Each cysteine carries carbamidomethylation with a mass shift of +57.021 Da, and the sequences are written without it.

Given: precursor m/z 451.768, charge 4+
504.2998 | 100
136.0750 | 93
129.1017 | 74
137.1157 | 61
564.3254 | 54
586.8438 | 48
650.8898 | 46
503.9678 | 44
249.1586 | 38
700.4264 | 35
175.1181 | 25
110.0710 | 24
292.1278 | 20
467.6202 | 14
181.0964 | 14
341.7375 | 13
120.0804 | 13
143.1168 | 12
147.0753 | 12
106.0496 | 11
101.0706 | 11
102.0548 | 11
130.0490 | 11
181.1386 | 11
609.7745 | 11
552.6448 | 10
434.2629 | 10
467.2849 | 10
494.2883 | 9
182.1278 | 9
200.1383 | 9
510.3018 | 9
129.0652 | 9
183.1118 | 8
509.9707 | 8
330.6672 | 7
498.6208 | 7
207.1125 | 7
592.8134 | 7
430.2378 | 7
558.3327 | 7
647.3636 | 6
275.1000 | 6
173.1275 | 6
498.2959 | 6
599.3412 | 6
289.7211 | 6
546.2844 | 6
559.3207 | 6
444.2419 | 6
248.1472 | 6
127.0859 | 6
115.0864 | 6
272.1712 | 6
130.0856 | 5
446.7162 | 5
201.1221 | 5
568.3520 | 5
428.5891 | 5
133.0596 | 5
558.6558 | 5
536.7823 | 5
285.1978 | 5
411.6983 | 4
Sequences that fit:
* LYQVKGKKNIRATER [0.99]
Molecular formula: C79H138N26O22; Monoisotopic mass: 1803.0479 Da; Explained intensity: 41%; Source protein: Macrophage-capping protein (CAPG, P40121); Protein positions: 139-153; Order not fixed by the main ion series: Q3-V4, N9-A12, T13-E14
Ion assignments: y1 175.1181, y7++ 430.2378, y8++ 494.2883, y9++ 558.3327, y10++ 586.8438, y11++ 650.8898, y11+++ 434.2629, y13+++ 509.9707, y14+++ 564.3254, b12++ 700.4264, b12+++ 467.2849, a2 249.1586, imm Q 101.0706, imm E 102.0548, imm Y 136.0750, b12+++ isotope 467.6202, y13+++ isotope 510.3018

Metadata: The specimen is from Homo sapiens. Sample conditions: material: cell lysate; method: SILAC, Q Exactive; silac pair: MCF-10A vs MCF-7. Enzyme used for proteolysis: trypsin. The fragments were produced by HCD.